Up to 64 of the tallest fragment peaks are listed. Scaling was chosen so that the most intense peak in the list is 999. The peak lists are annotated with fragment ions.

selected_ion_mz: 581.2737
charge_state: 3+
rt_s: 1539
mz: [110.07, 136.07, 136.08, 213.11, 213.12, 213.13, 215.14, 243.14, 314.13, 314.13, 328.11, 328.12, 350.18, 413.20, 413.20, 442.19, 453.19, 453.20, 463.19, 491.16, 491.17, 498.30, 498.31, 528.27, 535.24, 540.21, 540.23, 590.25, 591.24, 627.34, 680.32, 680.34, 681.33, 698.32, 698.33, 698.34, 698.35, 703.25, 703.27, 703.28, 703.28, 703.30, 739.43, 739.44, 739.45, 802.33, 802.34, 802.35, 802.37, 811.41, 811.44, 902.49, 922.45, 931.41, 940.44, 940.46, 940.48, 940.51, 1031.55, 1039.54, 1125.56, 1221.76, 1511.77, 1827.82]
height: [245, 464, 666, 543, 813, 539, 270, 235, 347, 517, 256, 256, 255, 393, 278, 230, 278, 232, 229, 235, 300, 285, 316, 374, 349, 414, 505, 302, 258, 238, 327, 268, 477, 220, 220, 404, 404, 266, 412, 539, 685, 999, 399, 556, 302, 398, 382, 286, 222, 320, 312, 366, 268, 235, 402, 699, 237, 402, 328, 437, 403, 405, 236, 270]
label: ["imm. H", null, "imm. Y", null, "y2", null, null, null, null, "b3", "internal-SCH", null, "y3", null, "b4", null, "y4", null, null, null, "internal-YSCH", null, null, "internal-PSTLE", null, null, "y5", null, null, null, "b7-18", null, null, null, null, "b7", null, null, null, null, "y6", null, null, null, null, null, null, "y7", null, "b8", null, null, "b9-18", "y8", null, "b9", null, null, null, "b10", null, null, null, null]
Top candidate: SPEVPSTLEVYSCHPP
Estimated probability: 99%
Chemical formula: C77H116N18O26S | Theoretical neutral mass: 1740.8029 Da | Share of listed intensity explained: 34% | Backbone bonds with an ion: 10 of 15 | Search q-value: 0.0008 | From protein: Interleukin-21 receptor (IL21R, Q9HBE5) | Taxon: Homo sapiens | Precursor neutral mass: 1740.799 Da

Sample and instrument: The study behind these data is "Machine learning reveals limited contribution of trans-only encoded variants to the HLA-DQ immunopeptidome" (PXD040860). Taxon: Homo sapiens. Sample details: run type: fraction series; strain: IHW09052; material: HLA-homozygous B lymphoblastoid cells; medium: RPMI with 15% fetal bovine serum and sodium pyruvate; extract: HLA-DQ-bound peptides (SPVL3 antibody affinity eluate); fraction: RP-HPLC fraction 22. The workflow contained no protease digestion step. Data were collected on TripleTOF 5600.